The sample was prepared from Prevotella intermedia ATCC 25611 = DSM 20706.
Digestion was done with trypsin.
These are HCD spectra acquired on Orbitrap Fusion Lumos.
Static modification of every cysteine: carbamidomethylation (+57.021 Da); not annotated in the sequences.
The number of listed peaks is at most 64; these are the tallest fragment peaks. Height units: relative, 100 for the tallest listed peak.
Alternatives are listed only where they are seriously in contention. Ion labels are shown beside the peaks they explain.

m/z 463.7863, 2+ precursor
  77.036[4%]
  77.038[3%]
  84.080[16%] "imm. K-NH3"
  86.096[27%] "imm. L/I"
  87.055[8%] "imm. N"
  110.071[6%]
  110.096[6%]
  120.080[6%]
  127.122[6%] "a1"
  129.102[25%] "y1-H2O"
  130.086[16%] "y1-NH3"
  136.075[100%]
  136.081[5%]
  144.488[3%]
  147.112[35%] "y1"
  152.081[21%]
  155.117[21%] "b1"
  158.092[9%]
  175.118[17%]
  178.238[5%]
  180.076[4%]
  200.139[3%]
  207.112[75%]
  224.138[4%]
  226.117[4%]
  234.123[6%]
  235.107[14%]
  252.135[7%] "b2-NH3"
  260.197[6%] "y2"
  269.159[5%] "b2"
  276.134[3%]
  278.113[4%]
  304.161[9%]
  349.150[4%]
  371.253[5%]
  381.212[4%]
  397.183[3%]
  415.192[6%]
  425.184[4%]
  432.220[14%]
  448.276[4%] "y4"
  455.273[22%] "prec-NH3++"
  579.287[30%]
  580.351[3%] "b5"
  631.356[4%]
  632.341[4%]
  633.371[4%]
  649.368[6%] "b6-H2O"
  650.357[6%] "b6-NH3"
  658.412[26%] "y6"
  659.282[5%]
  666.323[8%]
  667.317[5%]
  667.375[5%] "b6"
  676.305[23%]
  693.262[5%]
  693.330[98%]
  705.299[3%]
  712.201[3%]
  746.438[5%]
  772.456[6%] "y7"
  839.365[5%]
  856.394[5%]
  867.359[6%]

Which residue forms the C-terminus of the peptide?
Lysine (K)

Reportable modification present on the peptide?
Yes (an acetaldehyde adduct on the N-terminus).

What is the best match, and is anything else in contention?
(+26.02)-KNPITSIK (probable)

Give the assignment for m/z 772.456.
The annotation at m/z 772.456 is y7, which stands for the last 7 residues (NPITSIK), charge 1+.

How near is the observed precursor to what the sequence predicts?
We calculate m/z 463.7871, so the error is -1.7 ppm.

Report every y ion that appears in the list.
y1, y2, y4, y6 and y7.

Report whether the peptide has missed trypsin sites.
Missed cleavage count: 1; located after K1.